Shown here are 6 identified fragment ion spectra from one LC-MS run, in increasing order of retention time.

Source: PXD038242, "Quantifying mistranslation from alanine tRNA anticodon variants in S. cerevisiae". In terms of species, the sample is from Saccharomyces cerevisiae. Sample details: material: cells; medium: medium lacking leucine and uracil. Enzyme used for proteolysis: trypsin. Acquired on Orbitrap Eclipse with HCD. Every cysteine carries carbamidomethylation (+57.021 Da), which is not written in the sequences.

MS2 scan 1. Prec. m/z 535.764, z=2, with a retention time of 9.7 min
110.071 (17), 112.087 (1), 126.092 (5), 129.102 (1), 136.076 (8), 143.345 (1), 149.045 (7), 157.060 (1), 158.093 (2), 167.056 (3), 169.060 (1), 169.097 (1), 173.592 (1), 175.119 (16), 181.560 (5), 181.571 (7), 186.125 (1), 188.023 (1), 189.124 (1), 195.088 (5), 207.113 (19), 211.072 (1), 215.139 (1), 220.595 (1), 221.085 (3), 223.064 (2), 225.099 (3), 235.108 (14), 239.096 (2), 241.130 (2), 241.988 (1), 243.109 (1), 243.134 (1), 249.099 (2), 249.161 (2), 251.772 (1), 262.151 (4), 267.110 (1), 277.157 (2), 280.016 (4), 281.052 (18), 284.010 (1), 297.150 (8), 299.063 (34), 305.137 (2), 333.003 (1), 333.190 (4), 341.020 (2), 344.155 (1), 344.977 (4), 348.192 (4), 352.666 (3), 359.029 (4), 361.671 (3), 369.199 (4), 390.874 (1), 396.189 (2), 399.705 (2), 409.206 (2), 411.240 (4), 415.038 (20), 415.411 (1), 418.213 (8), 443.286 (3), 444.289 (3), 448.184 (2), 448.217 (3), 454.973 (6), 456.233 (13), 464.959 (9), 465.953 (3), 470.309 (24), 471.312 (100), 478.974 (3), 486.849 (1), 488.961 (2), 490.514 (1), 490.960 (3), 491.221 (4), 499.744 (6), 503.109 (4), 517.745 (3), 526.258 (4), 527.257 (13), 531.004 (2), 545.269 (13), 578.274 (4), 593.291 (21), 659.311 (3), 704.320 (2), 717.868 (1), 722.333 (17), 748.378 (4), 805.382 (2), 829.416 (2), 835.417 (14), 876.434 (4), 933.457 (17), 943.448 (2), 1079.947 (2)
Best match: HGQK[+42.0106]GVCSR (prob. 0.90)
PTMs: acetylation on K4; Monoisotopic mass: 1069.5087 Da; Share of listed intensity explained: 14%; Backbone bonds with an ion: 6 of 8; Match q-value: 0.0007; Protein: DNA-directed RNA polymerase I subunit RPA135 (RPA135, P22138); Taxon: Saccharomyces cerevisiae
What each peak is:
ion	m/z
imm(H)	110.071
imm(R-NH3)	112.087
imm(K(ac)-NH3)	126.092
y1-NH3	158.093
y1	175.119
b2	195.088
y2	262.151
b3-H2O	305.137
b7-H2O++	396.189
y5	578.274
y6	748.378
y7	876.434
y8	933.457
Probably co-isolated: AYLEHSGHR (2+, m/z 535.26): b2 235.108, b3 348.192, y3 369.199, y4 456.233, y5 593.291, y6 722.333, y7 835.417

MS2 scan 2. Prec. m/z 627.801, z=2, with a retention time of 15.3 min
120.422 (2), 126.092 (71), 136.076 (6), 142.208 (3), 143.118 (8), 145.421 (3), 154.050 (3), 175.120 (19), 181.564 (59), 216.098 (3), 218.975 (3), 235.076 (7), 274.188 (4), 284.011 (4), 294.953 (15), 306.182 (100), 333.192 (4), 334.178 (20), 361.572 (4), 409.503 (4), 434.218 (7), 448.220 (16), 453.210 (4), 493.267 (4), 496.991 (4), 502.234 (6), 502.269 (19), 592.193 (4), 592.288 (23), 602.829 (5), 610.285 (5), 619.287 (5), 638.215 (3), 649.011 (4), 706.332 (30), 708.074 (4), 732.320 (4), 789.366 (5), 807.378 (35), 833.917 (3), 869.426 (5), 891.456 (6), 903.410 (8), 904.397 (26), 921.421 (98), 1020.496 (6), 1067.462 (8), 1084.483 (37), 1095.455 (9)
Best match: K[+42.0106]YNTNGTCVR (prob. 0.99)
PTMs: acetylation on K1; Monoisotopic mass: 1253.5823 Da; Share of listed intensity explained: 72%; Backbone bonds with an ion: 8 of 9; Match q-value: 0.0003; Protein: Protein MAK11 (MAK11, P20484); Taxon: Saccharomyces cerevisiae
What each peak is:
ion	m/z
imm(K(ac)-NH3)	126.092
imm(Y)	136.076
a1	143.118
y1	175.120
int(NT)	216.098
y2	274.188
a2	306.182
b2	334.178
y3	434.218
b3	448.220
y5	592.288
precursor-NH3++	619.287
y6	706.332
y7-H2O	789.366
y7	807.378
y8-H2O	903.410
y8-NH3	904.397
y8	921.421
y9-NH3	1067.462
y9	1084.483

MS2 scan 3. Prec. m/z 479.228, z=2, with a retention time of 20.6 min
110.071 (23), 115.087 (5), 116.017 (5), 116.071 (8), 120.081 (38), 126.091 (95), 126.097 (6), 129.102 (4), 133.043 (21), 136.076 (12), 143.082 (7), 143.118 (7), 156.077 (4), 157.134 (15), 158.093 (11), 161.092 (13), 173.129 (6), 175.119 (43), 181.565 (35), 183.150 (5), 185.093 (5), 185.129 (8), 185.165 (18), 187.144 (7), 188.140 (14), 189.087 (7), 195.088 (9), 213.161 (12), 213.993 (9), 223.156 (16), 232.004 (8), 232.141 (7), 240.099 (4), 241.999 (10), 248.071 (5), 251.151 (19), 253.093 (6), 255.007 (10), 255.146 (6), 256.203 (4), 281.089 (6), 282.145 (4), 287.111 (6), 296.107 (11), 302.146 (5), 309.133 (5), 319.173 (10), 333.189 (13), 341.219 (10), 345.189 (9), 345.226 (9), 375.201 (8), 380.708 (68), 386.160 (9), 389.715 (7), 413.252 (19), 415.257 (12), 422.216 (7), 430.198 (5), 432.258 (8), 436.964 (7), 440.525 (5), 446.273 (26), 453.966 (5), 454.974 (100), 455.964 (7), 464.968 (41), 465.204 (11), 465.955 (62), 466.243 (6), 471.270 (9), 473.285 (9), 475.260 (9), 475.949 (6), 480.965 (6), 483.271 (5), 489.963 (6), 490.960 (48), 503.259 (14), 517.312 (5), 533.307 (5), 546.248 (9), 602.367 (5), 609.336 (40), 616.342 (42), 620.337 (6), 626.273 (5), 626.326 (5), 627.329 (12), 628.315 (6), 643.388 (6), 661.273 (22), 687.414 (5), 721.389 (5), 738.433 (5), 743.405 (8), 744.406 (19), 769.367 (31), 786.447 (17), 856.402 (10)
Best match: TSCYLTGR (prob. 0.90)
PTMs: only the fixed ones; Monoisotopic mass: 956.4386 Da; Share of listed intensity explained: 16%; Backbone bonds with an ion: 7 of 7; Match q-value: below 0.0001; Protein: General transcription and DNA repair factor IIH subunit TFB4 (TFB4, Q12004); Taxon: Saccharomyces cerevisiae
What each peak is:
ion	m/z
imm(C(cam))	133.043
imm(Y)	136.076
y1-NH3	158.093
a2	161.092
y1	175.119
b2	189.087
y2	232.141
y3	333.189
y4	446.273
y5	609.336
y6	769.367
y7	856.402

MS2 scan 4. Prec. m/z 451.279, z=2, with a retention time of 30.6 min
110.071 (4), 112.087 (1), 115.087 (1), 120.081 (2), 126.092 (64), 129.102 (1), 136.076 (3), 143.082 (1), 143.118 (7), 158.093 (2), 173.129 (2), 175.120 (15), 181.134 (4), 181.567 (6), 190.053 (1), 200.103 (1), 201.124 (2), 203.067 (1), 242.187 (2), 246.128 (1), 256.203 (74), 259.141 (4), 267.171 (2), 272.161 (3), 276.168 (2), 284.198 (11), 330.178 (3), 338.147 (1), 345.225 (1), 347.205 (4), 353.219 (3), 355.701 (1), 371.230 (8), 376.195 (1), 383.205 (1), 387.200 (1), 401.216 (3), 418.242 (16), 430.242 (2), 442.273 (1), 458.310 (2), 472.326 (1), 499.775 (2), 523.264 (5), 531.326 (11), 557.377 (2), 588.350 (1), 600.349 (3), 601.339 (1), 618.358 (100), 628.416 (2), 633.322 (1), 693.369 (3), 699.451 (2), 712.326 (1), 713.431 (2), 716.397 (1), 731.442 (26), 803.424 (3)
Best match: K[+42.0106]LSIAATR (prob. 0.95)
PTMs: acetylation on K1; Monoisotopic mass: 900.5393 Da; Share of listed intensity explained: 86%; Backbone bonds with an ion: 7 of 7; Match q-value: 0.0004; Protein: Exocyst complex component SEC3 (SEC3, P33332); Taxon: Saccharomyces cerevisiae
What each peak is:
ion	m/z
imm(R-NH3)	112.087
int(AA-CO)	115.087
imm(K(ac)-NH3)	126.092
int(AA)	143.082
a1	143.118
y1-NH3	158.093
int(LS-CO)	173.129
y1	175.120
int(LS)	201.124
a2	256.203
y2-NH3	259.141
b2-NH3	267.171
int(SIA)	272.161
y2	276.168
b2	284.198
y3-NH3	330.178
y3	347.205
b3-H2O	353.219
b3	371.230
y4-NH3	401.216
y4	418.242
precursor-H2O++	442.273
y5	531.326
y6-H2O	600.349
y6	618.358
y7-H2O	713.431
y7	731.442

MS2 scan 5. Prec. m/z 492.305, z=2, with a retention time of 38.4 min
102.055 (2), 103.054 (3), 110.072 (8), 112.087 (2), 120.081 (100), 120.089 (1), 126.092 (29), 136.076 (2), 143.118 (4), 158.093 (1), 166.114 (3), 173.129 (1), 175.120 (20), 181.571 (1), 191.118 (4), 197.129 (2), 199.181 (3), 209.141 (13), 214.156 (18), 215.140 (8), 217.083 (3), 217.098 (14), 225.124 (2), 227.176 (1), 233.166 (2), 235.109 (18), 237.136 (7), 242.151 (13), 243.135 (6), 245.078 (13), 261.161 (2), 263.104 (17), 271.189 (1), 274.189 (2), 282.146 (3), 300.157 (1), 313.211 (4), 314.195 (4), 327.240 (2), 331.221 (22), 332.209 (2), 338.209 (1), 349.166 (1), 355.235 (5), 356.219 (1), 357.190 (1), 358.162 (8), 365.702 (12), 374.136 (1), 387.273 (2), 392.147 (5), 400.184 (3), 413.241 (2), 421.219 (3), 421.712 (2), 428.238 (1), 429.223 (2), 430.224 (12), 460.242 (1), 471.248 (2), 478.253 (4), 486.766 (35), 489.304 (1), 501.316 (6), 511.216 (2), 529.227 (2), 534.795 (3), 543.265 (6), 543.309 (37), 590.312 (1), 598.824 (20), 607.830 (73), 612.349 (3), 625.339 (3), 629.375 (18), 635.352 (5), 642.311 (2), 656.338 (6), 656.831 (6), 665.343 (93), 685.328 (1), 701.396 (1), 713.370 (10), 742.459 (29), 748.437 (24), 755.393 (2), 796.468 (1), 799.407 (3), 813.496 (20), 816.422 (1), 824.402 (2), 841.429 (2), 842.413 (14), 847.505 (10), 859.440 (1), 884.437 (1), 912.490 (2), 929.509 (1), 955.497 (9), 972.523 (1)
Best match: K[+42.0106]AIQNLVR (prob. 0.98)
PTMs: acetylation on K1; Monoisotopic mass: 982.5924 Da; Share of listed intensity explained: 20%; Backbone bonds with an ion: 7 of 7; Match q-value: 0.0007; Protein: Putative glucokinase-2 (EMI2, Q04409); Taxon: Saccharomyces cerevisiae
What each peak is:
ion	m/z
imm(R-NH3)	112.087
imm(K(ac)-NH3)	126.092
a1	143.118
y1-NH3	158.093
y1	175.120
a2	214.156
b2-NH3	225.124
b2	242.151
y2	274.189
a3	327.240
b3-NH3	338.209
b3	355.235
y3	387.273
y4	501.316
y5-NH3	612.349
y5	629.375
y6	742.459
y7-NH3	796.468
y7	813.496

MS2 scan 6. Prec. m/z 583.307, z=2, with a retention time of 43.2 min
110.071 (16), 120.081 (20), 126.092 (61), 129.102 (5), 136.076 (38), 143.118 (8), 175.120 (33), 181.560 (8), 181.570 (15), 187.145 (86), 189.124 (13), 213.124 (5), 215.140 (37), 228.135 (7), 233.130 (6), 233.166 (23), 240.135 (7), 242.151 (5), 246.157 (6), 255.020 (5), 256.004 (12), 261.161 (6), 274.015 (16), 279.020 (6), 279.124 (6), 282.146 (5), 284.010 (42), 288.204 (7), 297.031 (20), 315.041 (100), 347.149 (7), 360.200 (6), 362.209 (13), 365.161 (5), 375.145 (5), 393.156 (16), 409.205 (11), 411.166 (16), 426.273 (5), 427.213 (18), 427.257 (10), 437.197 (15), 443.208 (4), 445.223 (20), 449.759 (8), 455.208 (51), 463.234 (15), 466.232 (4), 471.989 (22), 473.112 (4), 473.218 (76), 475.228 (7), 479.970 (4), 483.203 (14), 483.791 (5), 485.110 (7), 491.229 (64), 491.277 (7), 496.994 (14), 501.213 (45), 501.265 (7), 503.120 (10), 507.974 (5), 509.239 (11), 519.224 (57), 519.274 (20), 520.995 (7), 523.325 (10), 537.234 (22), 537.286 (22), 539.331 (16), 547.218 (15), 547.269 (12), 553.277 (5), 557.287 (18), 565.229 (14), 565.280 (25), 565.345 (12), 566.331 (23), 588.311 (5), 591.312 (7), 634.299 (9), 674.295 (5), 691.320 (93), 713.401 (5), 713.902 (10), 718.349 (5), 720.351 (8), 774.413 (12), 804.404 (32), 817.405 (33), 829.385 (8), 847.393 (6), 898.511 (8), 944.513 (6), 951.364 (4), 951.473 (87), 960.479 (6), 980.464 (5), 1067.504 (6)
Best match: TIFIGCK[+42.0106]ER (prob. 0.99)
PTMs: acetylation on K7; Monoisotopic mass: 1164.5961 Da; Share of listed intensity explained: 27%; Backbone bonds with an ion: 5 of 8; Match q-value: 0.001; Protein: Serine/threonine-protein kinase PKH1 (PKH1, Q03407); Taxon: Saccharomyces cerevisiae
What each peak is:
ion	m/z
imm(F)	120.081
imm(K(ac)-NH3)	126.092
imm(K(ac))	143.118
y1	175.120
a2	187.145
b2	215.140
b3	362.209
y4	634.299
y5-NH3	674.295
y5	691.320
y6	804.404
y7	951.473